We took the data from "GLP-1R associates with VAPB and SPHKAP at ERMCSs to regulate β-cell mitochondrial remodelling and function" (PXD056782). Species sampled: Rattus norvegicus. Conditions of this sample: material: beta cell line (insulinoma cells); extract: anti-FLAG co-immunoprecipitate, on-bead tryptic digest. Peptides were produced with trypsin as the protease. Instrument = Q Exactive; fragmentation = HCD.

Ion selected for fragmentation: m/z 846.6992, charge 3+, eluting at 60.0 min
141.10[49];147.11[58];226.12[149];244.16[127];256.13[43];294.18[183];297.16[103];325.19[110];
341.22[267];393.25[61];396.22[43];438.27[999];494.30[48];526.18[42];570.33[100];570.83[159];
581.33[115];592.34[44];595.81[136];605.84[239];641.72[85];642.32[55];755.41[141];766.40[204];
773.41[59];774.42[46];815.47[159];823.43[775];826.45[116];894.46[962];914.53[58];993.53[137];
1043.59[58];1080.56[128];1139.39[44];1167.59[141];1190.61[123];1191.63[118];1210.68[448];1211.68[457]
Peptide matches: {"YSQDDNDGSSSSGASSVAGGQSTVFK": "strong"}
Calculated mass: 2537.0790 Da
Precursor error: -1.3 ppm
Intensity explained: 38%
Cleavages seen: 11 of 25
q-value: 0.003
Precursor neutral mass: 2537.076 Da
Annotation: y9 894.46, y8 823.43, y7 766.40, y2 294.18, y12 1167.59, y10 993.53, y11 1080.56, y5 581.33, y3 393.25, y1 147.11, y4 494.30